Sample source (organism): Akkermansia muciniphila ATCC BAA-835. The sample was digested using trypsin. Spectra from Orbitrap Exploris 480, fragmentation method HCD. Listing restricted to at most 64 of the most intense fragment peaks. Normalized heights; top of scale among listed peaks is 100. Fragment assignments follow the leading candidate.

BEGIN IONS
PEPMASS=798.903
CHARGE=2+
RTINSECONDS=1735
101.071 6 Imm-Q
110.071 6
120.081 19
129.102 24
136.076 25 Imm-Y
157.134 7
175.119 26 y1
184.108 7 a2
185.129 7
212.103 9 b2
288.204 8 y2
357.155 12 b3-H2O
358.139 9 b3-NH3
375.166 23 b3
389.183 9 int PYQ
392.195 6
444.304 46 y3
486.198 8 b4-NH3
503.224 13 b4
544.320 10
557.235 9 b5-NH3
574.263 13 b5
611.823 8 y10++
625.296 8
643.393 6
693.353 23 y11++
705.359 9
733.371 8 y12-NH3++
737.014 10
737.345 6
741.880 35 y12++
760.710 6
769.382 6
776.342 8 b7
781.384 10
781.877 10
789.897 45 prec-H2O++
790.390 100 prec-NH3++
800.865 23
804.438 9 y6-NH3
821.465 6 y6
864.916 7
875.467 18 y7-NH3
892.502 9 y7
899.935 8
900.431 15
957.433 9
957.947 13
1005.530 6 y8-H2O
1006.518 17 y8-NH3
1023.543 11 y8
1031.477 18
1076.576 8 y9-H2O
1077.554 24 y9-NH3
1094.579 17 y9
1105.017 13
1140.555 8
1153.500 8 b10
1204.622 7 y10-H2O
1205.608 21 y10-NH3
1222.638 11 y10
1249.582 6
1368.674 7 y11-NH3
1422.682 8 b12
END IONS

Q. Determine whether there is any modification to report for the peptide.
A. No.

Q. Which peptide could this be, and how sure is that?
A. NPYQAMAVYDRLR, 99%

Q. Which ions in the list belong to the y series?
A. y1, y2, y3, y6, y7, y8, y9, y10, y11 and y12.

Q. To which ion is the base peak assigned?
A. The peak at m/z 790.390 is the ion prec-NH3++, which here means the whole peptide after loss of ammonia.

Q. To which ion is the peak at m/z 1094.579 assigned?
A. m/z 1094.579 represents y9, namely the last 9 residues (AMAVYDRLR), charge 1+.

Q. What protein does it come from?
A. Uncharacterized protein (Amuc_1473, B2UL22), residues 173 to 185.